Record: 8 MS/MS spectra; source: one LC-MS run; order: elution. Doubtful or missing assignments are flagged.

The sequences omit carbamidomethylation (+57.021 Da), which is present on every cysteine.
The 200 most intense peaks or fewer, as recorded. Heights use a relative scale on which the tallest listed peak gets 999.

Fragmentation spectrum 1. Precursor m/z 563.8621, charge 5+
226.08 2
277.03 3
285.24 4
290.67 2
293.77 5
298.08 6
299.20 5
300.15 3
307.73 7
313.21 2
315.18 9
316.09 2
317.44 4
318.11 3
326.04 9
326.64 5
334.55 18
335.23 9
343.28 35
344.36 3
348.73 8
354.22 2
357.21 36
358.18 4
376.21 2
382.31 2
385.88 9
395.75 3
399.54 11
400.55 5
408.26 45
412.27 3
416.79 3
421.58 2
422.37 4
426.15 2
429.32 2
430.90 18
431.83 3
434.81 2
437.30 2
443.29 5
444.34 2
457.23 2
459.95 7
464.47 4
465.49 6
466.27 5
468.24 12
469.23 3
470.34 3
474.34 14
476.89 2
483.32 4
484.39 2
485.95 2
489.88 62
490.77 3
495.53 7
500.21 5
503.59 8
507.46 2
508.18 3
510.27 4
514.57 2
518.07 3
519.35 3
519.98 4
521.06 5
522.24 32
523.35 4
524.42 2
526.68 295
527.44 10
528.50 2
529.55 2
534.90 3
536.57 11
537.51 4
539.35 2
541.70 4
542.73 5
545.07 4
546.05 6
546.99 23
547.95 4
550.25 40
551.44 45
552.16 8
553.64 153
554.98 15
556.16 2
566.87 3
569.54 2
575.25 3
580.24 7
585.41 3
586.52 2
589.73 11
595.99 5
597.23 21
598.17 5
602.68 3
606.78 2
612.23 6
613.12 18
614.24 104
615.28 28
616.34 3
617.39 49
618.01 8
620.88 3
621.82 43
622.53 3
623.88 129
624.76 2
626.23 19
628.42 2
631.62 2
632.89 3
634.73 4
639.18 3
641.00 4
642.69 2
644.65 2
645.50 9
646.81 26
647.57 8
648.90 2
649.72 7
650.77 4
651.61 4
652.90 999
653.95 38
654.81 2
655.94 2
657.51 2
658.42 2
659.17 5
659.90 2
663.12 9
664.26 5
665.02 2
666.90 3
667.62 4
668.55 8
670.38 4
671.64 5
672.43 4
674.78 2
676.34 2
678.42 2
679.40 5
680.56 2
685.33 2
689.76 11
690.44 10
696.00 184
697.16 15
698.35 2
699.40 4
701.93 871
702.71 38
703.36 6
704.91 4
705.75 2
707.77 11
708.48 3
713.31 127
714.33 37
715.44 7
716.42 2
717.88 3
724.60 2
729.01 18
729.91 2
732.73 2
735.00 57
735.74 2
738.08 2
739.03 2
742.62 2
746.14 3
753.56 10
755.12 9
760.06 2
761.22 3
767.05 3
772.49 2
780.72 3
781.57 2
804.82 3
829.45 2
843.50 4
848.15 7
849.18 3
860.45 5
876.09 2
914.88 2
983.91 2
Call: no peptide assigned
Neutral mass: 2814.274 Da

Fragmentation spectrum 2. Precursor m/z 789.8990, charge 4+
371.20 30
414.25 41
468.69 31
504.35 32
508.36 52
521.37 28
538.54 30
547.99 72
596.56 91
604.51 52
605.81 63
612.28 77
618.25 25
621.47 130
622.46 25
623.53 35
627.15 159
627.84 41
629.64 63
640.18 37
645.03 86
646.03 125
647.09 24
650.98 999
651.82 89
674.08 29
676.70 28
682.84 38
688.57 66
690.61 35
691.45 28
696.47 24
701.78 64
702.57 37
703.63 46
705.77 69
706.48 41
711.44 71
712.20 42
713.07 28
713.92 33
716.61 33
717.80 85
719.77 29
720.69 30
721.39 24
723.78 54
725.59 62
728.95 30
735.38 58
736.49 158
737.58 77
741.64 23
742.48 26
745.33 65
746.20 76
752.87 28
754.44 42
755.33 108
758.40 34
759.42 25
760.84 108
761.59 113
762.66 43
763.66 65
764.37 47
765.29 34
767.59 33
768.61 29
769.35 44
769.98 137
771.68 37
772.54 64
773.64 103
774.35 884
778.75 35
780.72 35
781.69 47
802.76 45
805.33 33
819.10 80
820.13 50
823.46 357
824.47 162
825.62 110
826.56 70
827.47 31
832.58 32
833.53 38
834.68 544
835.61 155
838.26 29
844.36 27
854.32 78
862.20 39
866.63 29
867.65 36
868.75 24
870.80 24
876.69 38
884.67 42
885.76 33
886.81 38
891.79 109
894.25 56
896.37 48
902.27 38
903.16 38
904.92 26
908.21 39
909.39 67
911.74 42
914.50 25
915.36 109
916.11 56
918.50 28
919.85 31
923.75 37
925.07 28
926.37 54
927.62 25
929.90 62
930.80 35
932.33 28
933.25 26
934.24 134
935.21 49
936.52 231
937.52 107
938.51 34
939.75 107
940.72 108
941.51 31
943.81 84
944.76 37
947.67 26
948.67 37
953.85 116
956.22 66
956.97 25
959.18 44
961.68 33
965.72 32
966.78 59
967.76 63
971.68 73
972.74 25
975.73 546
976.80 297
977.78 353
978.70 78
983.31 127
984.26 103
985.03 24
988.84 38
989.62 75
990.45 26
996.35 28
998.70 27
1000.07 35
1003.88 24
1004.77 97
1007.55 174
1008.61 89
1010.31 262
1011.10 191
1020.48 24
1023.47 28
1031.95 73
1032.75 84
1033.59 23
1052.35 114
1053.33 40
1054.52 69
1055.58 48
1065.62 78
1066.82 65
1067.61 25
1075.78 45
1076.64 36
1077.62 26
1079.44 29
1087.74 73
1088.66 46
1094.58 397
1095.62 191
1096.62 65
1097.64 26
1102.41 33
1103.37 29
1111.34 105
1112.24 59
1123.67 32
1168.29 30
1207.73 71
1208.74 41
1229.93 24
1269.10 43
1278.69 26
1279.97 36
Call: KVADALTNAVAHVDDM(+15.99)PNALSALSDLHAH(+15.99)K, long shot; or KVADALTNAVAHVDDM(+15.99)PNALSALSDLH(+15.99)AHK, long shot
Positional isomers that this scan does not fully resolve.
Neutral mass: 3155.567 Da
Peak annotations, assuming the first: y3 at 371.20, b4 at 414.25, b12++ at 596.56, y5 at 621.47, y5 isotope at 622.46, b18+++ at 627.15, b13++ at 646.03, b19+++ at 650.98, y6 at 736.49, y6 isotope at 737.58, b15++ at 760.84, y15++ at 819.10, y7 at 823.46, y7 isotope at 824.47, b16++ at 834.68, y25+++ at 891.79, y26+++ at 915.36, y17++ at 934.24, y8 at 936.52, y8 isotope at 937.52, b19++ at 975.73, y9 at 1007.55, y9 isotope at 1008.61, y29+++ at 1010.31, y19++ at 1052.35, y10 at 1094.58, y10 isotope at 1095.62, b22++ at 1111.34, y12 at 1278.69

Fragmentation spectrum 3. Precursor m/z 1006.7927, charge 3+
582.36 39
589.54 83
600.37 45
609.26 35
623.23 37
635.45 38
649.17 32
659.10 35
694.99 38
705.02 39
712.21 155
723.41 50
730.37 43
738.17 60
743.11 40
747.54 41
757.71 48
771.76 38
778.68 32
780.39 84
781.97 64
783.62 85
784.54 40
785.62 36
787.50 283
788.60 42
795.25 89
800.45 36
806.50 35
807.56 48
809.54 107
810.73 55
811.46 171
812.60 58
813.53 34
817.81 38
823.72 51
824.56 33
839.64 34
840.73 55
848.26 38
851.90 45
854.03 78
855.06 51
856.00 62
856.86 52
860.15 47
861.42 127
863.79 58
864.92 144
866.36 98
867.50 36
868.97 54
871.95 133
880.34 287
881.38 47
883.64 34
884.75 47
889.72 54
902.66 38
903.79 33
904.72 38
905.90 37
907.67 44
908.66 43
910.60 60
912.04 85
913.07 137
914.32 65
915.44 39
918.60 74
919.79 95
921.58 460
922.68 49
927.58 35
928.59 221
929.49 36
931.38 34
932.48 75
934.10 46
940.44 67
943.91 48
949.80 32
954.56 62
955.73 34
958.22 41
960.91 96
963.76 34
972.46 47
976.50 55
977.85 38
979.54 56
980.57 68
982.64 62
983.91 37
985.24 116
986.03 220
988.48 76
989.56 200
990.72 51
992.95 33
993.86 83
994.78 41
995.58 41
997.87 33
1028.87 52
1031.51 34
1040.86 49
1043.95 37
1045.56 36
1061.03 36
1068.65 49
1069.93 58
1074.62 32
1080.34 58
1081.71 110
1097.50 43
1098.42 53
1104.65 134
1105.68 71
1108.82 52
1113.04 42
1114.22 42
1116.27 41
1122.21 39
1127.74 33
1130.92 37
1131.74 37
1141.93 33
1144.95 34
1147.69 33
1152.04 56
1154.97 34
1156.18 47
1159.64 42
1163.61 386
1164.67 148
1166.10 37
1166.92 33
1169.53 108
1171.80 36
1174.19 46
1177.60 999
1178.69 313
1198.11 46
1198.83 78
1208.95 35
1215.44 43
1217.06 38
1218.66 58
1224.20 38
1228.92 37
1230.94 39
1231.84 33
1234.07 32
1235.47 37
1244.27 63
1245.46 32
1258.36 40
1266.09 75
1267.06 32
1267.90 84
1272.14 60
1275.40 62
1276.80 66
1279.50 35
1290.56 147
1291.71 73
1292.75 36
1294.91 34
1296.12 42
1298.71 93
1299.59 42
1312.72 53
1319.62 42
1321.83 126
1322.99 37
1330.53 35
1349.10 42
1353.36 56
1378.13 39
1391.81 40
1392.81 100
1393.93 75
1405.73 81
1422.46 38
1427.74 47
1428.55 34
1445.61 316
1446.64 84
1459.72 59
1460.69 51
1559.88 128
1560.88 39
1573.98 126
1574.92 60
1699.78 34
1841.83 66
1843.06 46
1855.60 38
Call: SHCIAE(+14.02)VENDEM(+15.99)PADLPSLAADFVE(+14.02)SK, likely; or SHCIAE(+14.02)VENDEM(+15.99)PADLPSLAAD(+14.02)FVESK, long shot
Positional isomers that this scan does not fully resolve.
Neutral mass: 3017.356 Da
Peak annotations, assuming the first: y11++ at 589.54, b6 at 712.21, y15++ at 787.50, y7 at 809.54, y7 isotope at 810.73, b7 at 811.46, b7 isotope at 812.60, y16++ at 861.42, b15++ at 864.92, y8 at 880.34, y8 isotope at 881.38, b16++ at 921.58, b8 at 940.44, b17-H2O++ at 960.91, y20++ at 1104.65, b10 at 1169.53, y11 at 1177.60, y11 isotope at 1178.69, y12 at 1290.56, y12 isotope at 1291.71, b11 at 1298.71, b11 isotope at 1299.59, b24++ at 1321.83, y13 at 1405.73, b12 at 1445.61, b12 isotope at 1446.64, y15 at 1573.98, y15 isotope at 1574.92, b16 at 1841.83

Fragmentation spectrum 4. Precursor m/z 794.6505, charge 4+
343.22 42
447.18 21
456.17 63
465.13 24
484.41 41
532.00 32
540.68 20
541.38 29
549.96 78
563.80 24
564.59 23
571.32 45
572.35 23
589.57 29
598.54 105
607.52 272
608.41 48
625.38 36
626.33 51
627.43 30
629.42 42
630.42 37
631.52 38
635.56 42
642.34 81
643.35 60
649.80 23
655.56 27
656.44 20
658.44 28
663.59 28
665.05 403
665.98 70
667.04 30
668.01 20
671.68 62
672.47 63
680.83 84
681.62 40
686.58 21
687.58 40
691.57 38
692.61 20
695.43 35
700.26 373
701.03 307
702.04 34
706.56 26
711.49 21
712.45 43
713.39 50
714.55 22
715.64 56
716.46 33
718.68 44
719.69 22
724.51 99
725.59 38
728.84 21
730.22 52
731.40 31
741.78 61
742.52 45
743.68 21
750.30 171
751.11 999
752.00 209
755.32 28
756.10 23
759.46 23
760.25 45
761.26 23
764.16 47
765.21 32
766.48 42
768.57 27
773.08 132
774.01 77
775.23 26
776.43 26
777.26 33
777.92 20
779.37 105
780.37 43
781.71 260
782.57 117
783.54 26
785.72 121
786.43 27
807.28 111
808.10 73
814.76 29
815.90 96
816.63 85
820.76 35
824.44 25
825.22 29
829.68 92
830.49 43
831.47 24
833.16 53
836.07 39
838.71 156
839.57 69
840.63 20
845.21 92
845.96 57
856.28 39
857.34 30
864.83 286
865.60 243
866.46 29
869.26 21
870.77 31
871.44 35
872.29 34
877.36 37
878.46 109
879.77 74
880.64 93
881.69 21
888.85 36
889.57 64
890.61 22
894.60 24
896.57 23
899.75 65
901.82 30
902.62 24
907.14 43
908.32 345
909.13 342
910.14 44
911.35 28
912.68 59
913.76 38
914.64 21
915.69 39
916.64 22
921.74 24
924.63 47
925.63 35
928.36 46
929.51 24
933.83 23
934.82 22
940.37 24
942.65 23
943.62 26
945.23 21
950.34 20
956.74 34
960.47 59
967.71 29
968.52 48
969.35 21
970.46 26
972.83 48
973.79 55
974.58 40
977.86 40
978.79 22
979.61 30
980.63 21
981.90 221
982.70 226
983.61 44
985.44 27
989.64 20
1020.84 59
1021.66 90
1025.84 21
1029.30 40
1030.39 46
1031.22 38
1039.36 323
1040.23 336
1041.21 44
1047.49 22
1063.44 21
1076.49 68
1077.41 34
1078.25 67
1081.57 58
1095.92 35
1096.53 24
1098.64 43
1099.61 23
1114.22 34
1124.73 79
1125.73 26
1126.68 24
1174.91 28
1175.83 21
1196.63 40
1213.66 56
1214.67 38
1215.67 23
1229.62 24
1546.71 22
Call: QKTGLDSPTGIDFSDITAN(+0.98)SFTVHWIAPR, very likely
PTMs: deamidation on N19
Precursor error: +3.4 ppm
Species: Homo sapiens
Neutral mass: 3174.573 Da
Residues whose order the peaks leave open: Q1-D6, S7-T9, D12-F13, N19-F21, W25-I26, A27-R29
Peak annotations: y3 at 343.22, b12++ or y10++ at 607.52, y5 at 642.34, y11++ at 665.05, b13++ at 680.83, y12++ at 700.26, b14++ at 724.51, y20+++ at 750.30, y13++ at 751.11, b15-H2O++ at 773.08, y6 at 779.37, y6 isotope at 780.37, b15++ at 781.71, y14++ at 807.28, b16-H2O++ at 829.68, b16++ at 838.71, y23+++ at 845.21, y15++ at 864.83, y7 at 878.46, y16++ at 908.32, y8 at 979.61, y8 isotope at 980.63, y17++ or b19++ at 981.90, b10 at 985.44, y18++ at 1039.36, b11 at 1098.64, b11 isotope at 1099.61

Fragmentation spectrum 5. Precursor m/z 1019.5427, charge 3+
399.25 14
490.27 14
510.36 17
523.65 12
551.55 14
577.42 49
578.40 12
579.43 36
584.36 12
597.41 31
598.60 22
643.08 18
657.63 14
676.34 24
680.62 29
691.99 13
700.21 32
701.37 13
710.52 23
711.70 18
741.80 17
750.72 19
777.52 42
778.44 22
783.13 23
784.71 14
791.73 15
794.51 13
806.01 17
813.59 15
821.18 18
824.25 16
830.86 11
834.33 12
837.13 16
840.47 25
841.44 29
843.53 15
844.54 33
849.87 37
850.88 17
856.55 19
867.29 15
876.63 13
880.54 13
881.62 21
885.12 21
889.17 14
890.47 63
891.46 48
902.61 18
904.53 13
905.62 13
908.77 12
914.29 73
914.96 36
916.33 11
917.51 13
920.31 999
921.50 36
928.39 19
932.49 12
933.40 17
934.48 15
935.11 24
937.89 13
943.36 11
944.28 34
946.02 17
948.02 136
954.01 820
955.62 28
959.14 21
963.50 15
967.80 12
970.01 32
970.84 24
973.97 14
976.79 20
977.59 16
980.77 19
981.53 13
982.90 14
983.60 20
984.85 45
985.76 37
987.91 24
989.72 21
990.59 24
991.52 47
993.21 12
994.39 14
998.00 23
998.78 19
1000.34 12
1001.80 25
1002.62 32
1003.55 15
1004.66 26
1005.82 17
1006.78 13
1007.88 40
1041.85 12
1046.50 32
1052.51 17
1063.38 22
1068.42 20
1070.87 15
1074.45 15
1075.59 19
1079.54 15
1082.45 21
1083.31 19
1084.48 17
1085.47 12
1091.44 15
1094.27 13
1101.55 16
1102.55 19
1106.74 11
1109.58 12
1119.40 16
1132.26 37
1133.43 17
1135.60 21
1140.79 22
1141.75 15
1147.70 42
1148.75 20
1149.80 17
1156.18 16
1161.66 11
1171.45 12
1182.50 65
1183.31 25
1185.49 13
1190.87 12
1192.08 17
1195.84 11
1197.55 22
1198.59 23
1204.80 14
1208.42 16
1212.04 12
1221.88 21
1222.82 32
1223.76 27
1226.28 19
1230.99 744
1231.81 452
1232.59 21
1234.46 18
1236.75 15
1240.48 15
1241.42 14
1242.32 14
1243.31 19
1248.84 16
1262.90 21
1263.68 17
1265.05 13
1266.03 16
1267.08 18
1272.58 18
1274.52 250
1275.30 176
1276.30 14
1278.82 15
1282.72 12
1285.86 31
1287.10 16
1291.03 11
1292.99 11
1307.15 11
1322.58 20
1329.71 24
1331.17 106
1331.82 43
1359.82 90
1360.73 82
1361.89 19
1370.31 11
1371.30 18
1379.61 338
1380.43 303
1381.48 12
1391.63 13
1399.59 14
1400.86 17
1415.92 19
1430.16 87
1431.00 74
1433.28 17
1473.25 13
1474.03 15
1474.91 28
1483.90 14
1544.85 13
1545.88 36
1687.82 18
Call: VVTPLSPPTNLHLE(+14.02)ANPDTGVLTVSWER, very likely
PTMs: methylation on E14
Precursor error: +2.8 ppm
Species: Homo sapiens
Neutral mass: 3055.606 Da
Residues whose order the peaks leave open: P7-L13, E14-N16, P17-D18, T19-L22, T23-V24, S25-R28
Peak annotations: y4 at 577.42, y4 isotope at 578.40, b6-H2O at 579.43, b6 at 597.41, y6 at 777.52, y6 isotope at 778.44, y15++ at 844.54, b18++ at 955.62, b22++ at 1140.79, y10 at 1147.70, y10 isotope at 1148.75, y22++ at 1230.99, y23++ at 1274.52, y24++ at 1331.17, y12 at 1359.82, y12 isotope at 1360.73, y25++ at 1379.61, y26++ at 1430.16

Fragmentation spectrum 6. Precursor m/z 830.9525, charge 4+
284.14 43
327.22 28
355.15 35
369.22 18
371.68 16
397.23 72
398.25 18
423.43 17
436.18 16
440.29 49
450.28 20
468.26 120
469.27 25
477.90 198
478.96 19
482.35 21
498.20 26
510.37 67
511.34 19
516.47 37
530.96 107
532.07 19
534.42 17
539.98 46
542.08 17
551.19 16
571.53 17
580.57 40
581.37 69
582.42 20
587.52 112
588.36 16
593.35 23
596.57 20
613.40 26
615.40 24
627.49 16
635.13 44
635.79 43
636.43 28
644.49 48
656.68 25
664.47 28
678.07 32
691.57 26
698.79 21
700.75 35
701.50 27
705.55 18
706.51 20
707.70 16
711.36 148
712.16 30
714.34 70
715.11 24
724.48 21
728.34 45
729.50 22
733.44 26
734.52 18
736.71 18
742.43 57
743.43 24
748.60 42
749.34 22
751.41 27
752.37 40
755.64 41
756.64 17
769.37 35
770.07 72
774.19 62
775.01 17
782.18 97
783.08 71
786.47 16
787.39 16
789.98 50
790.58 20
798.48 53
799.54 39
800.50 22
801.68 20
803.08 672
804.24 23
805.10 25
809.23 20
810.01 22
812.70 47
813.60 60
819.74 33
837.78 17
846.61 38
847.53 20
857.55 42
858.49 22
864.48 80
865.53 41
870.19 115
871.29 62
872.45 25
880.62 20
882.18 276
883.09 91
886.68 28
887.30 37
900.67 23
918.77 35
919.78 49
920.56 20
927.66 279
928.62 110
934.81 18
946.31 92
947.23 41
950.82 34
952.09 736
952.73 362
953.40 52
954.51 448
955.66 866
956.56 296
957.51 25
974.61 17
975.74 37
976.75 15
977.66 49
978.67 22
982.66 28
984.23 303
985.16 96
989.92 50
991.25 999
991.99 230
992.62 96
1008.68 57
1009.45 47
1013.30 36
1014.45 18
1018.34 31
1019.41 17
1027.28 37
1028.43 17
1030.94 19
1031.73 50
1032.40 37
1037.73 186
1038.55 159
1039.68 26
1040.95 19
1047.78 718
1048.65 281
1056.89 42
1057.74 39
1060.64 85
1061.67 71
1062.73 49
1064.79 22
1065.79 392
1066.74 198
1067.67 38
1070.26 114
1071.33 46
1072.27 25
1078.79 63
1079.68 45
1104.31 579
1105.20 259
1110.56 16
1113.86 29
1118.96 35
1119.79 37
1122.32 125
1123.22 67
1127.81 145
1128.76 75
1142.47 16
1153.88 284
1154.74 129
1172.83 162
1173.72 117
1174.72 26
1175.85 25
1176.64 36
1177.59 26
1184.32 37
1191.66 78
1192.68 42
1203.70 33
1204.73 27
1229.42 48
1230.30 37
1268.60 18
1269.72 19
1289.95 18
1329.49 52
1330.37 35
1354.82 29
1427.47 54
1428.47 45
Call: LPSGLPVSLLTLYLDNN(+0.98)KISNIPDEYFKR, long shot; or LPSGLPVSLLTLYLDNNKISN(+0.98)IPDEYFKR, long shot; or LPSGLPVSLLTLYLDN(+0.98)NKISNIPDEYFKR, long shot
Positional isomers that this scan does not fully resolve.
Species: Homo sapiens
Neutral mass: 3319.781 Da
Peak annotations, assuming the first: b4 at 355.15, b5 at 468.26, b5 isotope at 469.27, y7++ at 477.90, y4 at 613.40, b7 at 664.47, y5 at 742.43, y5 isotope at 743.43, b8 at 751.41, y19+++ at 782.18, b9 at 864.48, b9 isotope at 865.53, y14++ at 870.19, y15++ at 927.66, y24+++ at 952.09, y7 at 954.51, b10 at 977.66, b10 isotope at 978.67, y16++ at 984.23, y27+++ at 1037.73, b11-H2O at 1060.64, b11-H2O isotope at 1061.67, y17++ at 1065.79, y28+++ or b20++ at 1070.26, b11 at 1078.79, b11 isotope at 1079.68, y18++ at 1122.32, b21++ at 1127.81, y19++ at 1172.83, b12 at 1191.66, b12 isotope at 1192.68

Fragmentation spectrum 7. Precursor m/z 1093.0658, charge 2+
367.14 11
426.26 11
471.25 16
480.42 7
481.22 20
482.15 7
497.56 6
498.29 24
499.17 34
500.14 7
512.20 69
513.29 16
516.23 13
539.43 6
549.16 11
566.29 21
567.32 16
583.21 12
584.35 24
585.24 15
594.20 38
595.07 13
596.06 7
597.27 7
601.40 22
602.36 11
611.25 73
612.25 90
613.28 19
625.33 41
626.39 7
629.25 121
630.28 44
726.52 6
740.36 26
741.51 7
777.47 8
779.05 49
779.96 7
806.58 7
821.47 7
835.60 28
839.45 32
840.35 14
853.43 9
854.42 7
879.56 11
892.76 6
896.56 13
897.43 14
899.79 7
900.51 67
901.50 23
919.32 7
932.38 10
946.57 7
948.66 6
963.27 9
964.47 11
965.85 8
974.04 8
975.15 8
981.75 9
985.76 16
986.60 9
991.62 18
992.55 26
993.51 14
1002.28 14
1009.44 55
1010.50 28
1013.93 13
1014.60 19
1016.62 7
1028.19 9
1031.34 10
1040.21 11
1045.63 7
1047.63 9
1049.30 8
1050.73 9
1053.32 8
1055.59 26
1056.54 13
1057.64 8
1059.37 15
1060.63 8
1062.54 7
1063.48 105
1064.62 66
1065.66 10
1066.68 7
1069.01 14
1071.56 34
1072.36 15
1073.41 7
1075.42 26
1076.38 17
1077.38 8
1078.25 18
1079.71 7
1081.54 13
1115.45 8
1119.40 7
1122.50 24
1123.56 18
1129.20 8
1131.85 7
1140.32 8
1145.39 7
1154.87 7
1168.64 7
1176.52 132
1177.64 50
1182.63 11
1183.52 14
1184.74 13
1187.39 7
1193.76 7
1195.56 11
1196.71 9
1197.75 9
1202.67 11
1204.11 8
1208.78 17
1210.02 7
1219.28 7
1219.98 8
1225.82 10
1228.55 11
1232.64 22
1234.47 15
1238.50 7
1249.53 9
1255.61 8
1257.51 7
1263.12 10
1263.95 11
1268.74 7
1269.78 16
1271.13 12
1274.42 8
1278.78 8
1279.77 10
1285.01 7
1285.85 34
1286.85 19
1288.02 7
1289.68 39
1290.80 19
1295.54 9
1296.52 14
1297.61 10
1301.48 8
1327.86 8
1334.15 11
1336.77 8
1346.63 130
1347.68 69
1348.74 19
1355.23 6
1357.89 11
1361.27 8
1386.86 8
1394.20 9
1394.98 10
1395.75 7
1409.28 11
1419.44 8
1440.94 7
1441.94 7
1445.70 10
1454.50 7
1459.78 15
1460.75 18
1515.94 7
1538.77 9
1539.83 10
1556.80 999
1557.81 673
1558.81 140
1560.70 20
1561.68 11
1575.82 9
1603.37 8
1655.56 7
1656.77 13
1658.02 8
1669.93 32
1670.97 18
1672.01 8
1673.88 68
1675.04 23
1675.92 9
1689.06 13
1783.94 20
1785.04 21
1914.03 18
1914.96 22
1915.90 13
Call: SAGWNIPIGLLYCDLPE(+14.02)PR, very likely
PTMs: methylation on E17
Precursor error: +6.1 ppm
Species: Homo sapiens
Neutral mass: 2184.117 Da
Residues whose order the peaks leave open: S1-N5, P7-I8, P16-R19
Peak annotations: b5-H2O at 498.29, b5-NH3 at 499.17, b5-NH3 isotope at 500.14, y4 at 512.20, y4 isotope at 513.29, a6 at 601.40, b6-H2O at 611.25, b6-NH3 at 612.25, b6-NH3 isotope at 613.28, y5 at 625.33, y5 isotope at 626.39, b6 at 629.25, b6 isotope at 630.28, y6 at 740.36, y6 isotope at 741.51, y13++ at 779.05, y14++ at 835.60, b8 at 839.45, b8 isotope at 840.35, y7 at 900.51, y7 isotope at 901.50, b10-NH3 at 992.55, b10-NH3 isotope at 993.51, b10 at 1009.44, b10 isotope at 1010.50, y8 at 1063.48, y8 isotope at 1064.62, b11 at 1122.50, b11 isotope at 1123.56, y9 at 1176.52, y9 isotope at 1177.64, b12 at 1285.85, b12 isotope at 1286.85, y10 at 1289.68, y10 isotope at 1290.80, y11 at 1346.63, y11 isotope at 1347.68, y13 at 1556.80, y13 isotope at 1557.81, y14 at 1669.93, y14 isotope at 1670.97, b15 at 1673.88, b15 isotope at 1675.04

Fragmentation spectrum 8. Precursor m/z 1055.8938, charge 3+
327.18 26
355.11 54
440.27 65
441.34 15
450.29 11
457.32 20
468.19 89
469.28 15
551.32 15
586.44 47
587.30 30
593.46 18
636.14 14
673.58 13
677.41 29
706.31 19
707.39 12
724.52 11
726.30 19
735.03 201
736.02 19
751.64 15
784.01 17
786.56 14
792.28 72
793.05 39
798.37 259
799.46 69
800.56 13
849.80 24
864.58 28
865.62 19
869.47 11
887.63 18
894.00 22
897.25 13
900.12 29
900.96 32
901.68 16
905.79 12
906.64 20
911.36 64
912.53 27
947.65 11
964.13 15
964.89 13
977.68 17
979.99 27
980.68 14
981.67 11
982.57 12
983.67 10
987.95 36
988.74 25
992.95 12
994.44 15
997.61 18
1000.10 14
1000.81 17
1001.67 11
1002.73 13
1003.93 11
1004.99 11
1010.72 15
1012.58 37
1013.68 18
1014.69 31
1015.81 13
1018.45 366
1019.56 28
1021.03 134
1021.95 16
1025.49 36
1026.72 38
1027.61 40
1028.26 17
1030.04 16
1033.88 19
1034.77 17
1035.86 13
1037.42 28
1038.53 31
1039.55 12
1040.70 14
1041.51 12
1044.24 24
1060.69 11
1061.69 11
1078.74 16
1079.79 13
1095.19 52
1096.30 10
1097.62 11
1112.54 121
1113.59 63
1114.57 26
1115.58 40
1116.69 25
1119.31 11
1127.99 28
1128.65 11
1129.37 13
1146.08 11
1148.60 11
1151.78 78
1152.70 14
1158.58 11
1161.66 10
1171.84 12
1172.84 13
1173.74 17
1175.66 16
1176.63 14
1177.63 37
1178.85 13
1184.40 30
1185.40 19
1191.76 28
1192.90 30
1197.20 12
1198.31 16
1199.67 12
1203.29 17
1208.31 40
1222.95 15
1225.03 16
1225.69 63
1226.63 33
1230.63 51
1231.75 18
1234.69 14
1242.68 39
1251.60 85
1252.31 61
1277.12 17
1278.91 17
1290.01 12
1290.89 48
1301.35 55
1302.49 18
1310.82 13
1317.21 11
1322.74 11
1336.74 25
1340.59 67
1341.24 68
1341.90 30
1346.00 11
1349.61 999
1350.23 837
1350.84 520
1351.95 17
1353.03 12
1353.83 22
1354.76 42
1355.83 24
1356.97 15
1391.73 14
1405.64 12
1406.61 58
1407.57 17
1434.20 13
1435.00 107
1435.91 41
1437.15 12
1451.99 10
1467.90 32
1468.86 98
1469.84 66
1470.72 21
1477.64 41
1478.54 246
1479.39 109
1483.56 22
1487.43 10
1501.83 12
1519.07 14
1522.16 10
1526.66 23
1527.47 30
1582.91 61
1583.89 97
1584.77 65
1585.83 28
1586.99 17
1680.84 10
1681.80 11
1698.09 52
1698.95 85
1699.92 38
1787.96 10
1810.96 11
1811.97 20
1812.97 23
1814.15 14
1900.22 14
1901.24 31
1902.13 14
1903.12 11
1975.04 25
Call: LPSGLPVSLLTLYLDN(+0.98)N(+0.98)KISNIPDEYFK, near certain
PTMs: deamidation on N16 and deamidation on N17
Precursor error: +2.0 ppm
Species: Homo sapiens
Neutral mass: 3164.660 Da
Residues whose order the peaks leave open: T11-L12, P23-D24, E25-K28
Peak annotations: b4 at 355.11, b5 at 468.19, b5 isotope at 469.28, y4 at 586.44, y6 at 798.37, y6 isotope at 799.46, b9 at 864.58, b9 isotope at 865.62, y15++ at 906.64, y7 at 911.36, y7 isotope at 912.53, y16++ at 987.95, y27+++ at 1018.45, y8 at 1025.49, b19++ at 1027.61, y18++ at 1095.19, y9 at 1112.54, y9 isotope at 1113.59, y19++ at 1151.78, b12 at 1191.76, y20++ at 1208.31, y10 at 1225.69, y10 isotope at 1226.63, y21++ at 1251.60, b24++ at 1290.89, y22++ at 1301.35, y23++ at 1349.61, y11 at 1353.83, b13 at 1354.76, b13 isotope at 1355.83, y25++ at 1435.00, b14 at 1467.90, y12 at 1468.86, y12 isotope at 1469.84, y26++ at 1478.54, b15 at 1582.91, y13 at 1583.89, y13 isotope at 1584.77, b16 at 1698.09, y14 at 1698.95, y14 isotope at 1699.92, y15 at 1811.97, y16 at 1975.04

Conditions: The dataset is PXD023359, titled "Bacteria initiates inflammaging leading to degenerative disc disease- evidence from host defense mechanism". Sample origin: Homo sapiens. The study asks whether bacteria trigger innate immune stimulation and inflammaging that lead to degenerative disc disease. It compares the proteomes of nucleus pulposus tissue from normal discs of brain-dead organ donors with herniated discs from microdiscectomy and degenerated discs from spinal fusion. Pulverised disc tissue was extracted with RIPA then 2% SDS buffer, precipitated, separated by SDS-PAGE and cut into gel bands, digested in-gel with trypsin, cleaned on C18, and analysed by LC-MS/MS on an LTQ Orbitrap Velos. Recorded for this sample: clinical group: herniated disc. The digestion used trypsin. Which instrument and fragmentation? LTQ Orbitrap Velos and CID. Low-resolution MS/MS; allow 0.5 m/z on fragment masses.